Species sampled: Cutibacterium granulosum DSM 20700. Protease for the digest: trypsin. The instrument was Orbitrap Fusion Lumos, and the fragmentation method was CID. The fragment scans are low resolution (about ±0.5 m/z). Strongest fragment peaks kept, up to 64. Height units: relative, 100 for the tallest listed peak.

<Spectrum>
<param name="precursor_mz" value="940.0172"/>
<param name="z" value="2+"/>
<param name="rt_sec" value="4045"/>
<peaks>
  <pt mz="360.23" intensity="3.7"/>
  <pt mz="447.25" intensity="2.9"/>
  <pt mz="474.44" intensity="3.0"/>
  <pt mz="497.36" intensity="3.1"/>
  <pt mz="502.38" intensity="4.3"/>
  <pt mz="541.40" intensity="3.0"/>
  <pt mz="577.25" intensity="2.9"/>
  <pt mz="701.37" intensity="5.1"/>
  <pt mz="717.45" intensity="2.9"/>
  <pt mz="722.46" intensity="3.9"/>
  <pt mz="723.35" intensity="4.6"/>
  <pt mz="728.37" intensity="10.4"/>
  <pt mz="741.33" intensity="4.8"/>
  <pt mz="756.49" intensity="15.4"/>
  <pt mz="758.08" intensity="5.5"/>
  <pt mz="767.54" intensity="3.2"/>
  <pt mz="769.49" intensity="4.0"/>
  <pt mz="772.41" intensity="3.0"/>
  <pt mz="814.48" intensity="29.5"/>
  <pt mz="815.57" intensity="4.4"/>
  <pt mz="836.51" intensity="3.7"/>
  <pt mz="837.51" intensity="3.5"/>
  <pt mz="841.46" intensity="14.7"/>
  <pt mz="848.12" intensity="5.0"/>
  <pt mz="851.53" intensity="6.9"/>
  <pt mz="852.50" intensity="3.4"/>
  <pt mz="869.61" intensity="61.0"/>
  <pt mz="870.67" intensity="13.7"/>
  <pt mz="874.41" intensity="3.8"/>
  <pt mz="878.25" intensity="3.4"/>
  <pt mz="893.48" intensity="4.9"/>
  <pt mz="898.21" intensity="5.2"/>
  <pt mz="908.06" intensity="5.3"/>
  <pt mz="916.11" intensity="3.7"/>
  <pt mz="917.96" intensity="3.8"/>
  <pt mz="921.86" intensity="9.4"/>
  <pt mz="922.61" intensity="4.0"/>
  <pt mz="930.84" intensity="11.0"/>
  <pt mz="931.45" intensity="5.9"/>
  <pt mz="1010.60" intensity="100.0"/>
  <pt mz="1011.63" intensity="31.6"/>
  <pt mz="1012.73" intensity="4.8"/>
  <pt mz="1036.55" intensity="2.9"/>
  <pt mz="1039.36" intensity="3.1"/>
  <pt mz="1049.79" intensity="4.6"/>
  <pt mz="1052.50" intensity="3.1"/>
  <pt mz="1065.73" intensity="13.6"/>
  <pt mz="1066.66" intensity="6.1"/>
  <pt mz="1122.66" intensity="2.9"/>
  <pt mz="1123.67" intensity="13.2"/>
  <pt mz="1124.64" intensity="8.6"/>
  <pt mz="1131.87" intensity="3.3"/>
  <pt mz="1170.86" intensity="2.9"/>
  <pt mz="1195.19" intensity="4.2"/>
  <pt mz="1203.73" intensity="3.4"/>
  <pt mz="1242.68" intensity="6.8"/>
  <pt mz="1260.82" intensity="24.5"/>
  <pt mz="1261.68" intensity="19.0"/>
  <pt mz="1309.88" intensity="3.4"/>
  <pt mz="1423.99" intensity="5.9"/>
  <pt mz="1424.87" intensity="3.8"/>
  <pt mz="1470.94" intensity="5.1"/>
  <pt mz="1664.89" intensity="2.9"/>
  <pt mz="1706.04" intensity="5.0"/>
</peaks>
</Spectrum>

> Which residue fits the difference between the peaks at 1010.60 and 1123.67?
Observed 113.07, residue mass 113.08, matched to leucine or isoleucine (L/I).

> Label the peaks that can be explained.
y4 (474.44), y6 (717.45), a6 (728.37), b6 (756.49), y7 (814.48), y7 iso1 (815.57), a7 (841.46), b7-18 (851.53), b7 (869.61), b7 iso1 (870.67), parent-18^2 (930.84), y9 (1010.60), y9 iso1 (1011.63), b9 (1065.73), b9 iso1 (1066.66), y10 (1123.67), y10 iso1 (1124.64), y11-18 (1242.68), y11 (1260.82), y11 iso1 (1261.68), y14 (1664.89)

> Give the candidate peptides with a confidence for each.
TLQLYHLPVPGWLADR, probability 99%